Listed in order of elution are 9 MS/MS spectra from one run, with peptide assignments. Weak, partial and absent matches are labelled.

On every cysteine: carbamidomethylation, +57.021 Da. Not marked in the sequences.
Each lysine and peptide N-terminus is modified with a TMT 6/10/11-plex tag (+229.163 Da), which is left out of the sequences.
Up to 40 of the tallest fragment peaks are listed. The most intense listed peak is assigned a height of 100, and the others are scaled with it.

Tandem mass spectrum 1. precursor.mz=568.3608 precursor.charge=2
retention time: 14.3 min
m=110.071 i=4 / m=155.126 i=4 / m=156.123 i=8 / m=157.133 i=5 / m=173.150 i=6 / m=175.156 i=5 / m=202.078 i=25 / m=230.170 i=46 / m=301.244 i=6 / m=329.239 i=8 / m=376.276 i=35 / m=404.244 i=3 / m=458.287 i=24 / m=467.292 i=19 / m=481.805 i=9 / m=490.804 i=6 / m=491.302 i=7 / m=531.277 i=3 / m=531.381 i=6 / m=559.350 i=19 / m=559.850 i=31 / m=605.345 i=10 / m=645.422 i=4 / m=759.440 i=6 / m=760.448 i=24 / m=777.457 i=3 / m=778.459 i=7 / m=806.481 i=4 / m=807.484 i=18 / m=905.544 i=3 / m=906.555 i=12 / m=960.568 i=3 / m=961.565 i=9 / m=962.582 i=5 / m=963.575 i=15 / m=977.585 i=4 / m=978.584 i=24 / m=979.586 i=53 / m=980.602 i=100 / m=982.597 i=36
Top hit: unidentified

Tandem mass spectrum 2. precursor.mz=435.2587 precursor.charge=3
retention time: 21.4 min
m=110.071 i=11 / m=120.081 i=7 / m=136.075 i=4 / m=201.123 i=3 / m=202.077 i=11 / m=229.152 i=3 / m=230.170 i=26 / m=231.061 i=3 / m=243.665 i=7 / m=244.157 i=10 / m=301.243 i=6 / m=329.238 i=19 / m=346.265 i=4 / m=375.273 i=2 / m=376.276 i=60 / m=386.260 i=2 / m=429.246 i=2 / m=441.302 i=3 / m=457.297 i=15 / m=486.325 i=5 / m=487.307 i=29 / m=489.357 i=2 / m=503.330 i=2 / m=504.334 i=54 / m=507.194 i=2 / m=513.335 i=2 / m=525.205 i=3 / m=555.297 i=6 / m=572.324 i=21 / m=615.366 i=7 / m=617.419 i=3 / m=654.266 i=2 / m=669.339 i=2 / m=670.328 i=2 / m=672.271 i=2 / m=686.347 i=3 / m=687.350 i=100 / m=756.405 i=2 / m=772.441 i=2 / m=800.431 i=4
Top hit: VQDDIQK
ID confidence: 0.95
Share of listed intensity explained: 81%
Residues whose order the peaks leave open: none
Ions assigned: 687.350 -> b4 | 376.276 -> y1 | 504.334 -> y2 | 487.307 -> y2-NH3 | 230.170 -> whole tag | 572.324 -> b3 | 329.238 -> b1 | 457.297 -> b2 | 244.157 -> y2-NH3^2 | 301.243 -> a1 | 555.297 -> b3-NH3 | 486.325 -> y2-H2O | 800.431 -> b5 | 231.061 -> internal-DD | 617.419 -> y3 | 669.339 -> b4-H2O | 772.441 -> a5 | 670.328 -> b4-NH3

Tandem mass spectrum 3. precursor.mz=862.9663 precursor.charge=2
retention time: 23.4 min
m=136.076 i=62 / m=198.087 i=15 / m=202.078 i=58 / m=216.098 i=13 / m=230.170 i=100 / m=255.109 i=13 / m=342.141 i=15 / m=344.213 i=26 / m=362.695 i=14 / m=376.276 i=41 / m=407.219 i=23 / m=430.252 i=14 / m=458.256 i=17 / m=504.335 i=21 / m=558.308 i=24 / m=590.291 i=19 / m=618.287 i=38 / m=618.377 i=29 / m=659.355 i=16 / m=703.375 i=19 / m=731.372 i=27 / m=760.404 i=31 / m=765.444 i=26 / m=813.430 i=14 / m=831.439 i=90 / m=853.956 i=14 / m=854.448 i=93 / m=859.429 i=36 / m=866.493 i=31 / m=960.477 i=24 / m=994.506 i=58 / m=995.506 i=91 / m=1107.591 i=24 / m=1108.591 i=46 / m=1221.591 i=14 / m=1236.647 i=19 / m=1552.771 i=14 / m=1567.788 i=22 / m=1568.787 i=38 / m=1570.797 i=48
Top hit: NNCIQTFNQK
ID confidence: 0.90
Share of listed intensity explained: 50%
Residues whose order the peaks leave open: none
Ions assigned: 230.170 -> whole tag | 854.448 -> precursor-NH3^2 | 831.439 -> a5 | 376.276 -> y1 | 618.287 -> b3 | 859.429 -> b5 | 866.493 -> y5 | 618.377 -> y3 | 731.372 -> b4 | 344.213 -> b1 | 765.444 -> y4 | 960.477 -> b6 | 504.335 -> y2 | 590.291 -> a3 | 703.375 -> a4 | 458.256 -> b2 | 853.956 -> precursor-H2O^2 | 1221.591 -> b8

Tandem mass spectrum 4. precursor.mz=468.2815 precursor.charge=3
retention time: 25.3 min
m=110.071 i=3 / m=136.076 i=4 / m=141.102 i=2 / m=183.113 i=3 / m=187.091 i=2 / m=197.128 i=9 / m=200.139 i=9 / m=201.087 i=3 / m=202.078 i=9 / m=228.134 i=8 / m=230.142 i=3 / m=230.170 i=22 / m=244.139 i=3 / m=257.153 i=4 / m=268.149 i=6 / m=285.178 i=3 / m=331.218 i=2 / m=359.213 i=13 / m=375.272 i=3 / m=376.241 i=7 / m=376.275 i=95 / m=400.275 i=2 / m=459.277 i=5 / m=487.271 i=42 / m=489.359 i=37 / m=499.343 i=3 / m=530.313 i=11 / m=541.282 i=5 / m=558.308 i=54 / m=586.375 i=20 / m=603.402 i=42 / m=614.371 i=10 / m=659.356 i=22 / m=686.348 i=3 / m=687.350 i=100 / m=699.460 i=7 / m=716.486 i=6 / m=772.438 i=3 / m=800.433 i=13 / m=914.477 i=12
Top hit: EQAEINIK
ID confidence: 0.80
Other candidates: EQAELNLK (0.15)
Mass alone cannot separate the I and L versions.
Ions assigned for the first candidate: 687.350 -> b4 | 376.275 -> y1 | 558.308 -> b3 | 603.402 -> y3 | 487.271 -> b2 | 489.359 -> y2 | 659.356 -> a4 | 230.170 -> whole tag | 586.375 -> y3-NH3 | 359.213 -> b1 | 800.433 -> b5 | 914.477 -> b6 | 530.313 -> a3 | 200.139 -> internal-IN-CO | 228.134 -> internal-IN | 699.460 -> y4-NH3 | 716.486 -> y4 | 541.282 -> b3-NH3 | 459.277 -> a2 | 772.438 -> a5 | 201.087 -> internal-AE | 331.218 -> a1

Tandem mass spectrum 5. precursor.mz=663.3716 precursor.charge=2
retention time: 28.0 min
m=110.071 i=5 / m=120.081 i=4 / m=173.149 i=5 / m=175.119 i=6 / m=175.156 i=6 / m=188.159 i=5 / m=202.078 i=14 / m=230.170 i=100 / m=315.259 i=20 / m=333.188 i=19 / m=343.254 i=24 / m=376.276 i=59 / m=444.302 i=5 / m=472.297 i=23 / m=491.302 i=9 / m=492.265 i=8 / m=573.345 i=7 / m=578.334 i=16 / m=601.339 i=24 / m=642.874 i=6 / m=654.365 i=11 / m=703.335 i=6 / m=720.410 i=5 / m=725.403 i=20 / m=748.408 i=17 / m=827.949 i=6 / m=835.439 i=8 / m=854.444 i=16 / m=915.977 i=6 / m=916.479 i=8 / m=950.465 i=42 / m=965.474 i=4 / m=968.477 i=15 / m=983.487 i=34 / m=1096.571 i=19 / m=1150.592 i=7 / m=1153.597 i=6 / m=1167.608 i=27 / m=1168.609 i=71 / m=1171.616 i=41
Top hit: IEEFSDK
ID confidence: 0.95
Share of listed intensity explained: 61%
Residues whose order the peaks leave open: none
Ions assigned: 230.170 -> whole tag | 376.276 -> y1 | 950.465 -> b6 | 983.487 -> y6 | 601.339 -> b3 | 343.254 -> b1 | 472.297 -> b2 | 725.403 -> y4 | 315.259 -> a1 | 748.408 -> b4 | 854.444 -> y5 | 578.334 -> y3 | 654.365 -> precursor-H2O^2 | 491.302 -> y2 | 835.439 -> b5 | 573.345 -> a3 | 720.410 -> a4 | 444.302 -> a2 | 965.474 -> y6-H2O | 120.081 -> imm. F

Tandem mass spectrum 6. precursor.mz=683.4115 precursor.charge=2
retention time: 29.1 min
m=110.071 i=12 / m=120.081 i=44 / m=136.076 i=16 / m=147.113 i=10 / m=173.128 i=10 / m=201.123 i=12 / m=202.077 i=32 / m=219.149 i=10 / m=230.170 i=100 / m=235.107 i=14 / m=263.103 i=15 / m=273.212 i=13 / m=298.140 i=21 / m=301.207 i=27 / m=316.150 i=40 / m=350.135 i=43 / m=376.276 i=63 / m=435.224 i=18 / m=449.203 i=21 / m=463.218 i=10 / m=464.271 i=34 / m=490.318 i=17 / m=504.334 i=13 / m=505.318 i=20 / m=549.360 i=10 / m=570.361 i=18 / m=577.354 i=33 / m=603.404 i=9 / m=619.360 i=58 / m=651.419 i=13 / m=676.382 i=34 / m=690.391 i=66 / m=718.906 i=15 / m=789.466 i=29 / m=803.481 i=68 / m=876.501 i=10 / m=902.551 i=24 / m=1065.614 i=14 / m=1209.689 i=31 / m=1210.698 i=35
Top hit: unknown

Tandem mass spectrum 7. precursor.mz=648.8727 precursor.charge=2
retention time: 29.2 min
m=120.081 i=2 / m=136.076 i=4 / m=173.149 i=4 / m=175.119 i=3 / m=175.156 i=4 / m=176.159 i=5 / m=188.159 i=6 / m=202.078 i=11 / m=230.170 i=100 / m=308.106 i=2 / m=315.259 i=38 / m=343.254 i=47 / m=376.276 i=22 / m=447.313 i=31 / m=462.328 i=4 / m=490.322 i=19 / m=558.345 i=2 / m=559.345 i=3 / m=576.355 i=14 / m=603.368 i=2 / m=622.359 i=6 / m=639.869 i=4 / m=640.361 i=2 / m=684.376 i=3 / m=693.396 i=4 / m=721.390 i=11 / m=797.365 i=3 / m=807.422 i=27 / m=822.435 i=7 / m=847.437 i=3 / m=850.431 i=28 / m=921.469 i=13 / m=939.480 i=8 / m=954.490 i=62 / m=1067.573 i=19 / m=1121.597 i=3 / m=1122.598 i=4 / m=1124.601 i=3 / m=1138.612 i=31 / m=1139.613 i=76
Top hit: IFCAEAK
ID confidence: 0.65
Ions assigned: 230.170 -> whole tag | 954.490 -> y6 | 343.254 -> b1 | 315.259 -> a1 | 447.313 -> y2 | 850.431 -> b5 | 807.422 -> y5 | 376.276 -> y1 | 490.322 -> b2 | 576.355 -> y3 | 921.469 -> b6 | 721.390 -> b4 | 822.435 -> a5 | 622.359 -> a3 | 639.869 -> precursor-H2O^2 | 462.328 -> a2 | 693.396 -> a4 | 640.361 -> precursor-NH3^2 | 308.106 -> internal-FC | 120.081 -> imm. F | 558.345 -> y3-H2O

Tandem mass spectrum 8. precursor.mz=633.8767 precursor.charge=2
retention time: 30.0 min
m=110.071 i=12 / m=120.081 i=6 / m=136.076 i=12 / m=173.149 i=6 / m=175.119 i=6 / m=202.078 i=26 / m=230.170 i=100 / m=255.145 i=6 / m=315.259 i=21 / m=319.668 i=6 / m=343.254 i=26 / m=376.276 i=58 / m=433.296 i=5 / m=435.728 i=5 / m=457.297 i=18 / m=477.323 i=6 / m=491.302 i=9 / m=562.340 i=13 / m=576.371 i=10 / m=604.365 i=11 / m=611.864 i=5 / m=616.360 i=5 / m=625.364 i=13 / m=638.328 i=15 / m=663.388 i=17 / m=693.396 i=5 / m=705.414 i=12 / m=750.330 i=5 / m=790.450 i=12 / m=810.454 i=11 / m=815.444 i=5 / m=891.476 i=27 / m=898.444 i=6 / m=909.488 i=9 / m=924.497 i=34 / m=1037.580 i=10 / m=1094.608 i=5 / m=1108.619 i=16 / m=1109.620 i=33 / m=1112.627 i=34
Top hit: INFTADK
ID confidence: 0.95
Share of listed intensity explained: 60%
Residues whose order the peaks leave open: none
Ions assigned: 230.170 -> whole tag | 376.276 -> y1 | 924.497 -> y6 | 891.476 -> b6 | 343.254 -> b1 | 315.259 -> a1 | 457.297 -> b2 | 663.388 -> y4 | 625.364 -> precursor-NH3^2 | 562.340 -> y3 | 705.414 -> b4 | 810.454 -> y5 | 604.365 -> b3 | 576.371 -> a3 | 491.302 -> y2 | 120.081 -> imm. F

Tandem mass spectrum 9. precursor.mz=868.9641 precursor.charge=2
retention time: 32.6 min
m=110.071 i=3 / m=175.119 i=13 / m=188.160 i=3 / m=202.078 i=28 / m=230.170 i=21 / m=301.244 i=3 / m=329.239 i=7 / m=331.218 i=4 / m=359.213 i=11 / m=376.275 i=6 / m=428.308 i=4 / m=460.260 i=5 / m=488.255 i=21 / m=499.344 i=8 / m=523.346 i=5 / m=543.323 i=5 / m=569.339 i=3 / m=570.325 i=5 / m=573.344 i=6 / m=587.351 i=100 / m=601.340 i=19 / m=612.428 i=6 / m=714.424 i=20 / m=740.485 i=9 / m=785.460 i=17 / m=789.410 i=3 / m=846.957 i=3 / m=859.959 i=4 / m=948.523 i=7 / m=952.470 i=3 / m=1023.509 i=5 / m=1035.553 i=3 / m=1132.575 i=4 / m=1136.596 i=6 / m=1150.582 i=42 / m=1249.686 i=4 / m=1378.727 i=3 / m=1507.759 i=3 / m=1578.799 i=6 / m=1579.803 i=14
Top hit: EEILAYSDPTTLR
ID confidence: 0.99
Share of listed intensity explained: 75%
Residues whose order the peaks leave open: P9-L12
Ions assigned: 587.351 -> y5 | 1150.582 -> b8 | 230.170 -> whole tag | 488.255 -> b2 | 714.424 -> b4 | 601.340 -> b3 | 785.460 -> b5 | 175.119 -> y1 | 359.213 -> b1 | 948.523 -> b6 | 1136.596 -> y10 | 573.344 -> a3 | 460.260 -> a2 | 570.325 -> y5-NH3 | 1023.509 -> y9 | 1249.686 -> y11 | 1132.575 -> b8-H2O | 859.959 -> precursor-H2O^2 | 331.218 -> a1 | 569.339 -> y5-H2O | 1378.727 -> y12 | 952.470 -> y8 | 1035.553 -> b7 | 789.410 -> y7

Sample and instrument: The sample originates from Chryseobacterium sp. P567. Recorded for this sample: strain: WX1; material: cells; time: 24 h; medium: doxycycline degradation medium. The protein sample was treated with trypsin for digestion. MS2 spectra: HCD, acquired on Orbitrap Exploris 480.